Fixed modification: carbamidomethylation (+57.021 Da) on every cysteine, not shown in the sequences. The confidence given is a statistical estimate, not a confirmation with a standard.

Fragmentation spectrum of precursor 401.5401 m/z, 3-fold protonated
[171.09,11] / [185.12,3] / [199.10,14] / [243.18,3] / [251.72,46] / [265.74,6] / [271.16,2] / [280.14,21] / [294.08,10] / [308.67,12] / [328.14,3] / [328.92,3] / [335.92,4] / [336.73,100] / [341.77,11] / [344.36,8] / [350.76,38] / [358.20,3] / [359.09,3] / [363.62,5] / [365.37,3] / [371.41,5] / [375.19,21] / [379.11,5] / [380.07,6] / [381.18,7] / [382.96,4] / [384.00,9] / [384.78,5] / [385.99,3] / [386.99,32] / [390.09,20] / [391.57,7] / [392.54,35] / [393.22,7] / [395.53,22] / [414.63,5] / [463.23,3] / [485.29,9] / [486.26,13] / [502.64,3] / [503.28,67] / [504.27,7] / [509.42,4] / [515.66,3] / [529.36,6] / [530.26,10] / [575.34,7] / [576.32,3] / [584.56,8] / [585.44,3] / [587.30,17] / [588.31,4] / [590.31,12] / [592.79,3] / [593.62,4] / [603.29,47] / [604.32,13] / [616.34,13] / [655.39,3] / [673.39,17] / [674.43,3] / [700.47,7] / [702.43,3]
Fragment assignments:
375.19: y3
503.28: y4
616.34: y5
308.67: y5²⁺
673.39: y6
386.99: y7²⁺
271.16: b3
530.26: b5
265.74: b5²⁺
587.30: b6
294.08: b6²⁺
700.47: b7
350.76: b7²⁺
485.29: y4-H2O
486.26: y4-NH3
341.77: b7-H2O²⁺
395.53: precursor-H2O³⁺
504.27: y4 13C
588.31: b6 13C
674.43: y6 13C
Interpretation: GGRCVGIQNNK
Chance of being right: 0.99
Next best: none found
PTMs: only the fixed ones | Chemical formula: C47H83N19O16S | Calculated monoisotopic mass: 1201.5986 Da | Explained intensity: 40% | Bonds covered: 6 of 10 | Protein match: ATP-dependent 6-phosphofructokinase (pfkA, O34529) | Protein positions: 280-290 | Organism: Bacillus subtilis

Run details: Derived from Bacillus subtilis subsp. subtilis str. 168. The sample: strain: 168 trp+; material: cells; extract: Lys-C digest; method: LTQ Orbitrap Elite, CID. Fragmentation used: CID. Expect fragment mass errors of up to 0.5 m/z.